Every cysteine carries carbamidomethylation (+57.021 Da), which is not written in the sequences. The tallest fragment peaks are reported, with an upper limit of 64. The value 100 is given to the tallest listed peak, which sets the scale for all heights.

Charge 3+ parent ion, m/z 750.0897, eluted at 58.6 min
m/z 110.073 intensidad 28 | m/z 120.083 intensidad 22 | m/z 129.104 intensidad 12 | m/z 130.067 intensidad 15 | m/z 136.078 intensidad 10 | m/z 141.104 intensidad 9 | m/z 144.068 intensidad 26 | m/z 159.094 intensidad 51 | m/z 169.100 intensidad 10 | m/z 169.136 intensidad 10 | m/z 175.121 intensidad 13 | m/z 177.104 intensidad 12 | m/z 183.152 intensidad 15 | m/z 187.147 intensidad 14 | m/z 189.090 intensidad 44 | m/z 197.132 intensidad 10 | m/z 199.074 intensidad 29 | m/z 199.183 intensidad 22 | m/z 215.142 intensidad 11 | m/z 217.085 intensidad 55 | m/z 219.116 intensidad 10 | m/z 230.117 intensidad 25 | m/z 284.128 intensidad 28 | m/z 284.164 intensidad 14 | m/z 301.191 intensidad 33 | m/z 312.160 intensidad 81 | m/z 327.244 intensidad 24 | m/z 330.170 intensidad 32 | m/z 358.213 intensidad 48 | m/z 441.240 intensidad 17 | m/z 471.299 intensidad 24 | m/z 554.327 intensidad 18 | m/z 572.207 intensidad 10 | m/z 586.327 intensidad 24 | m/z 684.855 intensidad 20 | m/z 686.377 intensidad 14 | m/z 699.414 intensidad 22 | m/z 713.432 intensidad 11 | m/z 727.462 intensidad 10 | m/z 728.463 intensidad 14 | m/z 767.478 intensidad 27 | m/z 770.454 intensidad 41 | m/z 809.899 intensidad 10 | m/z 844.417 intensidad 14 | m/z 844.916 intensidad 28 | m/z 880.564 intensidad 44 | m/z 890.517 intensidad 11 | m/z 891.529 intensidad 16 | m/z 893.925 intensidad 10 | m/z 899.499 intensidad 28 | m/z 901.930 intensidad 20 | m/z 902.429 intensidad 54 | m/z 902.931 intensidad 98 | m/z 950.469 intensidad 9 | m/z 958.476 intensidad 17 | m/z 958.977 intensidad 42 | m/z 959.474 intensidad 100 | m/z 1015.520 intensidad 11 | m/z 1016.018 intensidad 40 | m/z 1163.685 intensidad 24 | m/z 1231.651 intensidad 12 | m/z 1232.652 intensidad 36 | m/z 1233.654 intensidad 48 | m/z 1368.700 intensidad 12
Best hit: no reliable match
Precursor neutral mass: 2247.247 Da

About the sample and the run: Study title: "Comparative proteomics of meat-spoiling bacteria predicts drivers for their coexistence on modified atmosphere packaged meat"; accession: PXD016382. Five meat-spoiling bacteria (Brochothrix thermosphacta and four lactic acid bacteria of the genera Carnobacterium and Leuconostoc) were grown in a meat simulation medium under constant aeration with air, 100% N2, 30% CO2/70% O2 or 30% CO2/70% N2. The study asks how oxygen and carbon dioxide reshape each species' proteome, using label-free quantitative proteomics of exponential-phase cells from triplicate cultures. Sample details: material: bacterial cells; medium: meat simulation medium; time: exponential growth phase. Proteins were proteolysed with trypsin. Instrument: Q Exactive HF-X; fragmentation: HCD.